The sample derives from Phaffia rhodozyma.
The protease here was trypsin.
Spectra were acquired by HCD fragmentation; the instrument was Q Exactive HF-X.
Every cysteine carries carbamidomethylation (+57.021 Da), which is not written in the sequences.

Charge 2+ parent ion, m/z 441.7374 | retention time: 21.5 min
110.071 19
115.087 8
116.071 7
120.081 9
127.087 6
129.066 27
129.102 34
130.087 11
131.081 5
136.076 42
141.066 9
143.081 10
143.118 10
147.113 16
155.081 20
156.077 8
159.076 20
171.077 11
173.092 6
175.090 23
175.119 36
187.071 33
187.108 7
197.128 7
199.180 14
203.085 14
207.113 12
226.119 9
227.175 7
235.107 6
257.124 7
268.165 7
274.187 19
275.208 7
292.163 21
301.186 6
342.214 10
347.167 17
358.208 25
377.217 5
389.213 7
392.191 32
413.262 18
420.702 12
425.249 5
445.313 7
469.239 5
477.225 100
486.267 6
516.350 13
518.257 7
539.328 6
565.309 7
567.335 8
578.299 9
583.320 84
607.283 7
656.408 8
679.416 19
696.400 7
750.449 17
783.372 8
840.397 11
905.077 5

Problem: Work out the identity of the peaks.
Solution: 129.102 = y1-H2O+, 130.087 = y1-NH3+, 147.113 = y1+, 159.076 = a2+, 187.071 = b2+, 187.108 = y2-NH3+, 292.163 = y6++, 301.186 = y3+, 358.208 = y4+, 469.239 = y5-NH3+, 486.267 = y5+, 583.320 = y6+, 696.400 = y7+

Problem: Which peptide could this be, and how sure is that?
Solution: GEIPQGPGK
Conf.: very high
Probably co-isolated: MAYAGLKK (2+, m/z 441.25): 203.085 = b2+, 275.208 = y2+, 445.313 = y4+, 516.350 = y5+, 679.416 = y6+, 750.449 = y7+